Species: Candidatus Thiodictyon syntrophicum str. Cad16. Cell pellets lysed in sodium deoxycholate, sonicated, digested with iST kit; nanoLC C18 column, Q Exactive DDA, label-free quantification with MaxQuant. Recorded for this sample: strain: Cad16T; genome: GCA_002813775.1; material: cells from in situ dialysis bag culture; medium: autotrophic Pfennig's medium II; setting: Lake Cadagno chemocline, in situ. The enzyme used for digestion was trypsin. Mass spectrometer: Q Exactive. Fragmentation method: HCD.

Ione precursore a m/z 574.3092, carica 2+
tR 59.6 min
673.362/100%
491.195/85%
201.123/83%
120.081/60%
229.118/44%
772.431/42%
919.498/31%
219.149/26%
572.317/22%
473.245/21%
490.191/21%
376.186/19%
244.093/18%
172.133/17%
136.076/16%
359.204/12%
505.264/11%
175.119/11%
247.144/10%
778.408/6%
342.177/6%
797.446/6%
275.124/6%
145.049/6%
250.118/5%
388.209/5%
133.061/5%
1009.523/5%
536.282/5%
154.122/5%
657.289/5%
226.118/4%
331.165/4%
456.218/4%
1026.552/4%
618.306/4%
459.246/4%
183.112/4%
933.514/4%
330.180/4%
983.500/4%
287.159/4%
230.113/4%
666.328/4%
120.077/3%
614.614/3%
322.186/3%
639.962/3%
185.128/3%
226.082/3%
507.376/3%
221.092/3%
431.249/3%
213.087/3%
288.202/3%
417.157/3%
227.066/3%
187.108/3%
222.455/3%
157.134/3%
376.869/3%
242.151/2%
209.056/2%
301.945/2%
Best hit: DIFVTVNPSR (high)
Modifications: none
Chemical formula: C51H82N14O16
Precursor mass error: +0.5 ppm
Intensity explained: 60%
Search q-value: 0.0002
Protein: CARDB domain-containing protein (THSYN_09635, A0A2K8UGR2)
Protein positions: 1042-1051
Neutral mass: 1146.604 Da
Assigned peaks:
ion	m/z
F immonium	120.081
y1	175.119
a2	201.123
internal FV-CO	219.149
b2	229.118
internal FV	247.144
y3-NH3	342.177
y3	359.204
b3	376.186
y4-NH3	456.218
y4	473.245
y5	572.317
y6	673.362
y7	772.431
y8	919.498